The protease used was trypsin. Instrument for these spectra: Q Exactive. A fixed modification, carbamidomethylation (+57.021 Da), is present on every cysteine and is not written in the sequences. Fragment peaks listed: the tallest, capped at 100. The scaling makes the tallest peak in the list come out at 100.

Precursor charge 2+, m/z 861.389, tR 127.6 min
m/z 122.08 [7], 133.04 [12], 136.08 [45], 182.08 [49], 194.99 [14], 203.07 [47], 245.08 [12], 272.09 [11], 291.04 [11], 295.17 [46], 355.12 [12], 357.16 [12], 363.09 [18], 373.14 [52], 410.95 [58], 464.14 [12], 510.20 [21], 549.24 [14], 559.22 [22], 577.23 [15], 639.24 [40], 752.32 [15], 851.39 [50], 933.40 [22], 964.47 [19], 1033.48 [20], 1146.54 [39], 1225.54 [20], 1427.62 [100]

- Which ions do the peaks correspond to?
  182.08 is y1 | 295.17 is y2 | 933.40 is y7 | 203.07 is b2 | 363.09 is b3 | 464.14 is b4 | 577.23 is b5 | 1427.62 is b12 | 559.22 is b5-H2O | 549.24 is a5 | 245.08 is internal-ED | 373.14 is internal-QED | 510.20 is internal-HQED | 133.04 is C(cam) immonium | 136.08 is Y immonium

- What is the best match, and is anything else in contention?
  SDCTILVHQEDELY
Estimated confidence: very high, 99%
Runners-up: -

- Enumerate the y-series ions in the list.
  y1, y2 and y7.

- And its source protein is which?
  Ferredoxin (petF, A0T0N0, Thalassiosira pseudonana), residues 86 to 99 (not unique: other genes encoding it, 1).